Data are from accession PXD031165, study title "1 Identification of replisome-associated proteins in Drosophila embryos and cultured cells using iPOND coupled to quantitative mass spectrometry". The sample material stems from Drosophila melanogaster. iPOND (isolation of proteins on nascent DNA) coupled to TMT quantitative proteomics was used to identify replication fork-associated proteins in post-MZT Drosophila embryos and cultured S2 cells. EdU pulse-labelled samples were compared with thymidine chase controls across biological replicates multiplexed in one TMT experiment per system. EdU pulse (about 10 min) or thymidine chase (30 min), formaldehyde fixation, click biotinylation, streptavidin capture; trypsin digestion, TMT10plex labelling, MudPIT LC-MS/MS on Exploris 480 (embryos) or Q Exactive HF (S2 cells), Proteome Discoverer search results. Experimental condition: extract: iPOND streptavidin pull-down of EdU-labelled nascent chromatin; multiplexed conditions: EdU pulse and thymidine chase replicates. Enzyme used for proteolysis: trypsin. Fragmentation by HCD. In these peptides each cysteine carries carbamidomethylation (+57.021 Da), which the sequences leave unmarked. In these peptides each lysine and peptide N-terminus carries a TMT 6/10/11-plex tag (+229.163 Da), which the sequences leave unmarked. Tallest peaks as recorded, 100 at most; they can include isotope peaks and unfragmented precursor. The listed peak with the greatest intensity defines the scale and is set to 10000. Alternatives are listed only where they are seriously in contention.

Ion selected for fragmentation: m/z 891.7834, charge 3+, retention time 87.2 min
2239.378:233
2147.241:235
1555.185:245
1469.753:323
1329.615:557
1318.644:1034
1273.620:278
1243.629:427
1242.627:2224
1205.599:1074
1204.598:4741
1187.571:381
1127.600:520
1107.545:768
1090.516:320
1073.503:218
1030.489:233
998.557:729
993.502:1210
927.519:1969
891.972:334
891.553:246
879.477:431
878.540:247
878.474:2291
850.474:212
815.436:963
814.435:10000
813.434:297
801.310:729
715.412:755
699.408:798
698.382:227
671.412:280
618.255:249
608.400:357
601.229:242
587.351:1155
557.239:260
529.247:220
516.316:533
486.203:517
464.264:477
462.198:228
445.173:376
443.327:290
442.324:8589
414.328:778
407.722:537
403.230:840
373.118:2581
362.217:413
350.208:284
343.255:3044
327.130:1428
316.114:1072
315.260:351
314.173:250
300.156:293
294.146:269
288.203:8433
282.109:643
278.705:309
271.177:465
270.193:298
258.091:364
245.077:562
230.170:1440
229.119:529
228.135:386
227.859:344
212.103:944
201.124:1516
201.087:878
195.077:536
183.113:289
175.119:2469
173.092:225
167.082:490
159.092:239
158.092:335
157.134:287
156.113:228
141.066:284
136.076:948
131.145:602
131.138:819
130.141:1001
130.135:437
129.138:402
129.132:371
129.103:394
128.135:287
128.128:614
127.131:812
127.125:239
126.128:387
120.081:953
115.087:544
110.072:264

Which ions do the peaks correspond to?
175.119: y1, 288.203: y2, 403.230: y3, 516.316: y4, 587.351: y5, 715.412: y6, 878.474: y7, 993.502: y8, 1107.545: y9, 1204.598: y10, 1318.644: y11, 343.255: b1, 442.324: b2, 699.408: b4, 814.435: b5, 927.519: b6, 998.557: b7, 1127.600: b8, 1242.627: b9, 1469.753: b11, 158.092: y1-NH3, 270.193: y2-H2O, 271.177: y2-NH3, 698.382: y6-NH3, 1090.516: y9-NH3, 1187.571: y10-NH3, 315.260: a1, 414.328: a2, 671.412: a4, 173.092: internal-AE-CO, 201.087: internal-AE, 201.124: internal-DL-CO, 212.103: internal-NP, 228.135: internal-LN, 229.119: internal-DL, 245.077: internal-ED, 258.091: internal-PC, 300.156: internal-DLA, 314.173: internal-LAE, 316.114: internal-AED, 327.130: internal-PND, 373.118: internal-PCD, 486.203: internal-PCDL, 557.239: internal-PCDLA, 618.255: internal-PNDYQ, 136.076: imm(Y), 230.170: tag ion, 126.128: reporter ion, 127.125: reporter ion, 127.131: reporter ion, 128.128: reporter ion, 128.135: reporter ion, 129.132: reporter ion, 129.138: reporter ion, 130.135: reporter ion, 130.141: reporter ion, 131.138: reporter ion, 131.145: reporter ion, 443.327: b2 13C, 815.436: b5 13C, 879.477: y7 13C, 1205.599: y10 13C, 1243.629: b9 13C

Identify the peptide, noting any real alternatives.
IVPCDLAEDLNPNDYQAIDIR (very strong, 99%)

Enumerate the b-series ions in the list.
b1, b2, b4, b5, b6, b7, b8, b9 and b11.

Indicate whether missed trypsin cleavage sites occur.
There are none.